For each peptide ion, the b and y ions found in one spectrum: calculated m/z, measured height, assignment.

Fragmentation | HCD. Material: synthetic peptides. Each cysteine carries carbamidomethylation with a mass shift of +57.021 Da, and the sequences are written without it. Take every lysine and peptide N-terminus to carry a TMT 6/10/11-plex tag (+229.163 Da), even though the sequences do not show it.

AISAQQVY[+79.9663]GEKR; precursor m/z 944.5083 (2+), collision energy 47
peak_mz 301.207 y 100 label b1
peak_mz 414.291 y 34 label b2
peak_mz 501.323 y 30 label b3
peak_mz 175.119 y 22 label y1
peak_mz 532.377 y 18 label y2
peak_mz 572.361 y 14 label b4
peak_mz 700.419 y 12 label b5
peak_mz 828.478 y 12 label b6
peak_mz 718.441 y 5 label y4
peak_mz 927.546 y 3 label b7
peak_mz 661.419 y 2 label y3

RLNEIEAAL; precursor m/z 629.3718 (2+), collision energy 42
peak_mz 371.724 y 100 label b4²⁺
peak_mz 492.787 y 86 label b6²⁺
peak_mz 132.102 y 30 label y1
peak_mz 428.266 y 25 label b5²⁺
peak_mz 203.139 y 21 label y2
peak_mz 528.306 y 18 label b7²⁺
peak_mz 742.441 y 13 label b4
peak_mz 984.568 y 12 label b6
peak_mz 386.271 y 7 label b1
peak_mz 855.525 y 4 label b5
peak_mz 563.825 y 3 label b8²⁺
peak_mz 1055.605 y 3 label b7
peak_mz 499.355 y 2 label b2
peak_mz 613.398 y 2 label b3

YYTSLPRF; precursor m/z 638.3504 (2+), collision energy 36
peak_mz 744.377 y 100 label b4
peak_mz 857.461 y 57 label b5
peak_mz 883.467 y 43 label y7
peak_mz 393.234 y 29 label b1
peak_mz 555.811 y 26 label b7²⁺
peak_mz 657.345 y 25 label b3
peak_mz 556.297 y 21 label b2
peak_mz 720.404 y 20 label y6
peak_mz 419.240 y 16 label y3
peak_mz 619.356 y 10 label y5
peak_mz 166.086 y 6 label y1
peak_mz 954.513 y 5 label b6
peak_mz 532.324 y 4 label y4

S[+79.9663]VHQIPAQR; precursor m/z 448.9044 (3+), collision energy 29
peak_mz 471.267 y 100 label y4
peak_mz 381.181 y 71 label b4²⁺
peak_mz 317.152 y 19 label b3²⁺
peak_mz 584.352 y 14 label y5
peak_mz 633.296 y 14 label b3
peak_mz 437.723 y 13 label b5²⁺
peak_mz 236.137 y 12 label y4²⁺
peak_mz 712.410 y 10 label y6
peak_mz 175.119 y 7 label y1
peak_mz 374.215 y 4 label y3
peak_mz 397.169 y 4 label b1
peak_mz 425.238 y 3 label y7²⁺
peak_mz 761.354 y 2 label b4
peak_mz 292.679 y 1 label y5²⁺
peak_mz 474.772 y 1 label y8²⁺